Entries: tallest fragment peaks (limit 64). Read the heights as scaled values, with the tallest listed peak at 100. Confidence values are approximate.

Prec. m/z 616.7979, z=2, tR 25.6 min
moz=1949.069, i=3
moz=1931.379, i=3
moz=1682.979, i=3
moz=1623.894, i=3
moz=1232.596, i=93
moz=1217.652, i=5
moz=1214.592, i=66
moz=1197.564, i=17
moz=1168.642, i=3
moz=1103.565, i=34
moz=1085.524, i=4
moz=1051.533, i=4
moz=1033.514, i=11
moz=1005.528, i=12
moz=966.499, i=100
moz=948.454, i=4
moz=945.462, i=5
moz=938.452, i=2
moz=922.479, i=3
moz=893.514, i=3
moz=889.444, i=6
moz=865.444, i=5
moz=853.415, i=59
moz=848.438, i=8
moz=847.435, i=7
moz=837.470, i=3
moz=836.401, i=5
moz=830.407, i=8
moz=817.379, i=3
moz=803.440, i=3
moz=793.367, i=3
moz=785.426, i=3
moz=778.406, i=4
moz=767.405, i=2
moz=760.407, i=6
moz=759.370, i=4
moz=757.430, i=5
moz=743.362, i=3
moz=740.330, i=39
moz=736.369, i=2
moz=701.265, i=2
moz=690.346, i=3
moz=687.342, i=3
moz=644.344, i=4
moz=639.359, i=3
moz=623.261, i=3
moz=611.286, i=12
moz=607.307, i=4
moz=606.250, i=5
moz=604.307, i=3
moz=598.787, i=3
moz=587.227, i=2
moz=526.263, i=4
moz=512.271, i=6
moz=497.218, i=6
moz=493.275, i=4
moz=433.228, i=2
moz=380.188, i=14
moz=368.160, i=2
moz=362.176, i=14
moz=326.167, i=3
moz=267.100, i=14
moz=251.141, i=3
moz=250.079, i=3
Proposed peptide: EHLLERSWY
Match confidence: high, 99%
Molecular formula: C57H81N15O16
Calculated monoisotopic mass: 1231.5986 Da
Bonds covered: 8 of 8
Organism: Homo sapiens
Peak labels: 966.499 -> y7 | 1232.596 -> p | 853.415 -> y6 | 740.330 -> y5 | 1103.565 -> y8 | 362.176 -> b3-18 | 267.100 -> b2 | 380.188 -> b3 | 611.286 -> y4 | 1033.514 -> b8-18 | 848.438 -> b7-17 | 847.435 -> b7-18 | 760.407 -> b6-18 | 865.444 -> b7 | 836.401 -> y6-17 | 493.275 -> b4 | 778.406 -> b6 | 1085.524 -> y8-18 | 1051.533 -> b8 | 526.263 -> b8^2+ | 604.307 -> b5-18 | 368.160 -> y2 | 433.228 -> b7^2+

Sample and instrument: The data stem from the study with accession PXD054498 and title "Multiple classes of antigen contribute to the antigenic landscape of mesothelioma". Source species: Homo sapiens. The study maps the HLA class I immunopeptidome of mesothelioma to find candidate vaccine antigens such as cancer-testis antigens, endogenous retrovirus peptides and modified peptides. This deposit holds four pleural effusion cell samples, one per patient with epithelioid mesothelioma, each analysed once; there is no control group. Recorded for this sample: material: pleural effusion cells; clinical group: epithelioid malignant pleural mesothelioma; extract: HLA class I peptides (W6/32 immunoprecipitation). These are peptides measured without any protease digest. MS/MS acquired on Bruker Daltonics timsTOF series.